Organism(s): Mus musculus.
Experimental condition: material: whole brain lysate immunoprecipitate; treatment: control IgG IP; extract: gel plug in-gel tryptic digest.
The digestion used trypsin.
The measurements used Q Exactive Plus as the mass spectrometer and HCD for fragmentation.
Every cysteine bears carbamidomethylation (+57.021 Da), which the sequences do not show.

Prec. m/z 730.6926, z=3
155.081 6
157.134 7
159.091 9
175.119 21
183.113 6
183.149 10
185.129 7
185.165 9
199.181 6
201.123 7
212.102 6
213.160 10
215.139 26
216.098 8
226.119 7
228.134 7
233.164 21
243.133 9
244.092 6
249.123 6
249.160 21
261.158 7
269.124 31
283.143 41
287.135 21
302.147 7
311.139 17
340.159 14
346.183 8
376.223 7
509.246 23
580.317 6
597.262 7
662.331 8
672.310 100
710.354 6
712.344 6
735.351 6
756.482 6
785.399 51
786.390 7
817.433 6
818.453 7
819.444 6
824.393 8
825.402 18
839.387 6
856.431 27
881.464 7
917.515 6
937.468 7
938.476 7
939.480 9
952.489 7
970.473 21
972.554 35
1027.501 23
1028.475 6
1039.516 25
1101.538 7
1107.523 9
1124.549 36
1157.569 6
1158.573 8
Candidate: FYSQAIELNPGNAIYYGNR
Confidence: 99%
Modifications: none | Elemental formula: C100H144N26O30 | Share of listed intensity explained: 61% | Bond coverage: 13 of 18 | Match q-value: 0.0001 | Source protein: Serine/threonine-protein phosphatase 5 (Ppp5c, Q60676) | Protein's organism: Mus musculus | Neutral mass: 2189.056 Da | Order not fixed by the main ion series: F1-Y2, S3-A5, L8-N9, G17-N18
Matched peaks: int PG at 155.081, int AI-CO at 157.134, y(1) at 175.119, int AI at 185.129, int NP at 212.102, int IE-CO at 215.139, int SQ at 216.098, int LN at 228.134, int IE at 243.133, int NPG at 269.124, a(2) at 283.143, int SQA at 287.135, b(2) at 311.139, int PGNA at 340.159, y(3) at 346.183, y(4) at 509.246, b(5) at 597.262, y(5) at 672.310, b(6) at 710.354, y(6) at 785.399, b(7) at 839.387, y(7) at 856.431, y(8) at 970.473, y(9) at 1027.501, y(10)-NH3 at 1107.523, y(10) at 1124.549